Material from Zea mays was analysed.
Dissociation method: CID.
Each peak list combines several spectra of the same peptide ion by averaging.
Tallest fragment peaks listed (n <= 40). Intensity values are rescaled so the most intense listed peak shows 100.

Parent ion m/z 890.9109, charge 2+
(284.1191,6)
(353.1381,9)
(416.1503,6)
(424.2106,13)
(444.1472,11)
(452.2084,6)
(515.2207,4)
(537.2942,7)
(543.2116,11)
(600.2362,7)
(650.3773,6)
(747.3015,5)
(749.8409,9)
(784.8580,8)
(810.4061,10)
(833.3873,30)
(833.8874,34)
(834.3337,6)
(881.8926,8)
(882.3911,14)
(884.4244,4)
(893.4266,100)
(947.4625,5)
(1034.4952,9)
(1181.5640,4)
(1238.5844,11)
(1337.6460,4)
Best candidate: DPAC(cam)VGFSHC(cam)LLNYK, probability 0.99
Modified residues: carbamidomethylation on C4 and carbamidomethylation on C10
Formula: C78H117N21O23S2
Monoisotopic mass: 1779.8073 Da
Explained intensity: 63%
Backbone bonds with an ion: 12 of 14
Order not shown by the fragments: N13-K15
Ion assignments: 284.1191: b3+ | 416.1503: a4+ | 424.2106: y3+ | 444.1472: b4+ | 515.2207: a5+ | 537.2942: y4+ | 543.2116: b5+ | 600.2362: b6+ | 650.3773: y5+ | 747.3015: b7+ | 784.8580: y13++ | 810.4061: y6+ | 833.3873: y14++ | 833.8874: y14++ M+1 | 834.3337: b8+ | 881.8926: prec-H2O++ | 882.3911: prec-NH3++ | 947.4625: y7+ | 1034.4952: y8+ | 1181.5640: y9+ | 1238.5844: y10+ | 1337.6460: y11+